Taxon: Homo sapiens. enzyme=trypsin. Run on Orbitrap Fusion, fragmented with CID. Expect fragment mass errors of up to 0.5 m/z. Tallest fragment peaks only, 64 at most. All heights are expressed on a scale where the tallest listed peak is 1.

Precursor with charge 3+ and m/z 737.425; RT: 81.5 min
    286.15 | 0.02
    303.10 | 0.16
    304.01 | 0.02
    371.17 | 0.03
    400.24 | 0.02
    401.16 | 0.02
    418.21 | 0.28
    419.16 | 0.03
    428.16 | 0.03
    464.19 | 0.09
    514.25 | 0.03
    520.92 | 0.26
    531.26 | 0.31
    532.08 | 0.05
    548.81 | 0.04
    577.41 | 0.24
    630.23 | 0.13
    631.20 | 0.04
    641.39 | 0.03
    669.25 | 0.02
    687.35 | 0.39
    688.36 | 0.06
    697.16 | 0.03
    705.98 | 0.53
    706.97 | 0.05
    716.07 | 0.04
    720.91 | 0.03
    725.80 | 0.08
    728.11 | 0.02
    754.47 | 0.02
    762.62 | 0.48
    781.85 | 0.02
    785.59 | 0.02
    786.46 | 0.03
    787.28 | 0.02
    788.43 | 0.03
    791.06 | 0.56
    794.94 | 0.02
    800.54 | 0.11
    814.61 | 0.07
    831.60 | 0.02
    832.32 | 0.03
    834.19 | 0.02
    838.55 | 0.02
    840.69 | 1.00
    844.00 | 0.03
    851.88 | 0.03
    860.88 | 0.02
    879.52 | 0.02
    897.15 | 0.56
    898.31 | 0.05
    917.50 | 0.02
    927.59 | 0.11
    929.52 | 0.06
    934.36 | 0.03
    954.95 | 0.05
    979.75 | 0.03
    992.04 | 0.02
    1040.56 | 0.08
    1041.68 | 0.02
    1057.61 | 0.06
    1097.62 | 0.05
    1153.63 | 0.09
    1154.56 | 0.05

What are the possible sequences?
[TMT6plex]-AVDEAVILLQEIGVLDQR - 99%

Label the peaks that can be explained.
286.15 [y2-NH3] | 303.10 [y2] | 418.21 [y3] | 419.16 [y3 iso1] | 464.19 [b7++] | 514.25 [y4-NH3] | 531.26 [y4] | 532.08 [y4 iso1] | 630.23 [y5] | 631.20 [y5 iso1] | 641.39 [b10++] | 687.35 [y6] | 688.36 [y6 iso1] | 705.98 [b11++] | 762.62 [b12++] | 791.06 [b13++] | 800.54 [y7] | 814.61 [b6] | 840.69 [b14++] | 897.15 [b15++] | 927.59 [b7] | 929.52 [y8] | 1040.56 [b8] | 1041.68 [b8 iso1] | 1057.61 [y9] | 1153.63 [b9] | 1154.56 [b9 iso1]

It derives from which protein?
ATP-dependent RNA helicase DHX30 (DHX30, Q7L2E3), residues 847 to 864.

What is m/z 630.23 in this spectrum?
You are looking at y5 at m/z 630.23, which corresponds to the last 5 residues (VLDQR), charge 1+.

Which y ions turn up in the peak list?
y2, y3, y4, y5, y6, y7, y8 and y9.